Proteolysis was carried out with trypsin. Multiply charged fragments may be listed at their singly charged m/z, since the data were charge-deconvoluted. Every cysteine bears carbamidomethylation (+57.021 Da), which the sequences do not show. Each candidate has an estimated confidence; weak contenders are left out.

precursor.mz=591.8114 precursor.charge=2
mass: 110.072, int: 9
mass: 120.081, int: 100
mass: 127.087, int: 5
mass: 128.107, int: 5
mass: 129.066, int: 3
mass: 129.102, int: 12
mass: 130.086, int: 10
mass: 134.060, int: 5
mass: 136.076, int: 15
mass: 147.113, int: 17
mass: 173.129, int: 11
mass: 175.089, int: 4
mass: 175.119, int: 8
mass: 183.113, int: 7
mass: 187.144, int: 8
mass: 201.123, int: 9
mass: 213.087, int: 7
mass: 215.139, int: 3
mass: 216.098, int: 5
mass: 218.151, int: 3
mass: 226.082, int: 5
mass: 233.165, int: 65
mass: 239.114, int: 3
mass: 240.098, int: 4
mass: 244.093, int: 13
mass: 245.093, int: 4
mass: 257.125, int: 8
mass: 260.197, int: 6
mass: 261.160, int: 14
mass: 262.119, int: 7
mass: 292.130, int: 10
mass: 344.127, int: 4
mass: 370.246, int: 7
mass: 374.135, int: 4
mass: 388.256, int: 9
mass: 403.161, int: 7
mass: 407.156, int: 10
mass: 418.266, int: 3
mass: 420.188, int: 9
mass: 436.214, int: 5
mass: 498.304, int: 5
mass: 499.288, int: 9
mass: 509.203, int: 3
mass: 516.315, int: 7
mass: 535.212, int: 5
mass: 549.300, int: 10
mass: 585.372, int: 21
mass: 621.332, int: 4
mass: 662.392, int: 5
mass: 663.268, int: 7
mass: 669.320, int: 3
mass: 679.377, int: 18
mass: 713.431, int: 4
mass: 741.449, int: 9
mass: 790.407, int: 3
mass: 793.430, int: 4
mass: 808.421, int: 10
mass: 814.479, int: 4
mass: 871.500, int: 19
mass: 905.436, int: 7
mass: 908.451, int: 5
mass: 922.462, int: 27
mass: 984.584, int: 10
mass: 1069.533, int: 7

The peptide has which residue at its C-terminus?
Lysine (K).

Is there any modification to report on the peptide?
No.

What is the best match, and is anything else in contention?
1. LFNEYQQIK, 0.99

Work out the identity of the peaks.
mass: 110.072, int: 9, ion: ?
mass: 120.081, int: 100, ion: imm F
mass: 127.087, int: 5, ion: ?
mass: 128.107, int: 5, ion: ?
mass: 129.066, int: 3, ion: ?
mass: 129.102, int: 12, ion: y1-H2O
mass: 130.086, int: 10, ion: y1-NH3
mass: 134.060, int: 5, ion: ?
mass: 136.076, int: 15, ion: imm Y
mass: 147.113, int: 17, ion: y1
mass: 173.129, int: 11, ion: ?
mass: 175.089, int: 4, ion: ?
mass: 175.119, int: 8, ion: ?
mass: 183.113, int: 7, ion: ?
mass: 187.144, int: 8, ion: ?
mass: 201.123, int: 9, ion: ?
mass: 213.087, int: 7, ion: ?
mass: 215.139, int: 3, ion: ?
mass: 216.098, int: 5, ion: internal NE-CO
mass: 218.151, int: 3, ion: ?
mass: 226.082, int: 5, ion: internal NE-H2O
mass: 233.165, int: 65, ion: a2
mass: 239.114, int: 3, ion: ?
mass: 240.098, int: 4, ion: ?
mass: 244.093, int: 13, ion: internal NE
mass: 245.093, int: 4, ion: ?
mass: 257.125, int: 8, ion: internal QQ
mass: 260.197, int: 6, ion: y2
mass: 261.160, int: 14, ion: b2
mass: 262.119, int: 7, ion: internal FN
mass: 292.130, int: 10, ion: internal YQ
mass: 344.127, int: 4, ion: ?
mass: 370.246, int: 7, ion: y3-H2O
mass: 374.135, int: 4, ion: ?
mass: 388.256, int: 9, ion: y3
mass: 403.161, int: 7, ion: ?
mass: 407.156, int: 10, ion: internal NEY
mass: 418.266, int: 3, ion: ?
mass: 420.188, int: 9, ion: internal YQQ
mass: 436.214, int: 5, ion: ?
mass: 498.304, int: 5, ion: y4-H2O
mass: 499.288, int: 9, ion: y4-NH3
mass: 509.203, int: 3, ion: ?
mass: 516.315, int: 7, ion: y4
mass: 535.212, int: 5, ion: internal NEYQ
mass: 549.300, int: 10, ion: ?
mass: 585.372, int: 21, ion: ?
mass: 621.332, int: 4, ion: ?
mass: 662.392, int: 5, ion: ?
mass: 663.268, int: 7, ion: ?
mass: 669.320, int: 3, ion: ?
mass: 679.377, int: 18, ion: y5
mass: 713.431, int: 4, ion: ?
mass: 741.449, int: 9, ion: ?
mass: 790.407, int: 3, ion: y6-H2O
mass: 793.430, int: 4, ion: ?
mass: 808.421, int: 10, ion: y6
mass: 814.479, int: 4, ion: ?
mass: 871.500, int: 19, ion: ?
mass: 905.436, int: 7, ion: y7-NH3
mass: 908.451, int: 5, ion: ?
mass: 922.462, int: 27, ion: y7
mass: 984.584, int: 10, ion: ?
mass: 1069.533, int: 7, ion: y8

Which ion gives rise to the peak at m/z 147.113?
m/z 147.113 is labelled y1, which refers to the last residue (K), charge 1+.

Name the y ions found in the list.
y1, y2, y3, y4, y5, y6, y7 and y8.

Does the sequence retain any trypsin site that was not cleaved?
No site was missed.